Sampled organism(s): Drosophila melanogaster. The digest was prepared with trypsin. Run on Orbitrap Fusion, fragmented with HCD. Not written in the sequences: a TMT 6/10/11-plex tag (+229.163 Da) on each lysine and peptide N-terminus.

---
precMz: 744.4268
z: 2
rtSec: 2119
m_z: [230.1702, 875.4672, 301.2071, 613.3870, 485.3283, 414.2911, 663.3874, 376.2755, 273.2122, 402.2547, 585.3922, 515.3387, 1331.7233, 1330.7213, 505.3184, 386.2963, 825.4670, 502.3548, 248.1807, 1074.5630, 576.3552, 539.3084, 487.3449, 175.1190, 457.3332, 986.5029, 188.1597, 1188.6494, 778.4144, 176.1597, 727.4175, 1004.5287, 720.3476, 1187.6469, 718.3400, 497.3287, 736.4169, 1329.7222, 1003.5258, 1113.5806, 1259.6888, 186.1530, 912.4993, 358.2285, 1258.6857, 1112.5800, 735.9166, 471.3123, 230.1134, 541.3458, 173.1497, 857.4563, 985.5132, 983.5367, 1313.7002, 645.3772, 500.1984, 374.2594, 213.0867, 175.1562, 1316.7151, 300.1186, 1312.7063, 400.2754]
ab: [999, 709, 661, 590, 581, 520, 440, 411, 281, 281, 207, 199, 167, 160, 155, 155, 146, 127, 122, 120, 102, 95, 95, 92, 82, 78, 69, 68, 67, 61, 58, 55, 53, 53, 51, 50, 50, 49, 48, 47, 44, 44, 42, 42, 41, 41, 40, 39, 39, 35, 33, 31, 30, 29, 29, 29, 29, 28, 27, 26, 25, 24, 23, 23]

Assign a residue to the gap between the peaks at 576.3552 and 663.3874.
Between the peaks lies a gap of 87.0322, matching serine (S), for which the residue mass is 87.0320.

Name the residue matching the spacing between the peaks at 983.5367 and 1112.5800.
Gap 129.0433: glutamate (E), residue mass 129.0426.

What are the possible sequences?
ALAQPDSAEK
Estimated probability: 0.99

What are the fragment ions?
{"internal PD": 213.0867, "intact tag": 230.1702, "a1": 273.2122, "internal PDS": 300.1186, "b1": 301.2071, "y1": 376.2755, "a2": 386.2963, "b2": 414.2911, "a3": 457.3332, "b3": 485.3283, "internal PDSAE": 500.1984, "y2": 505.3184, "y3": 576.3552, "a4": 585.3922, "b4": 613.3870, "y4-H2O": 645.3772, "y4": 663.3874, "p-NH3++": 735.9166, "p-NH3++ M+1": 736.4169, "y5": 778.4144, "b6": 825.4670, "y6-H2O": 857.4563, "y6": 875.4672, "b7": 912.4993, "b8": 983.5367, "y7-H2O": 985.5132, "y7-NH3": 986.5029, "y7": 1003.5258, "y7 M+1": 1004.5287, "y8": 1074.5630, "b9": 1112.5800, "b9 M+1": 1113.5806, "y9": 1187.6469, "y9 M+1": 1188.6494}

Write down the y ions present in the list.
y1, y2, y3, y4, y5, y6, y7, y8 and y9.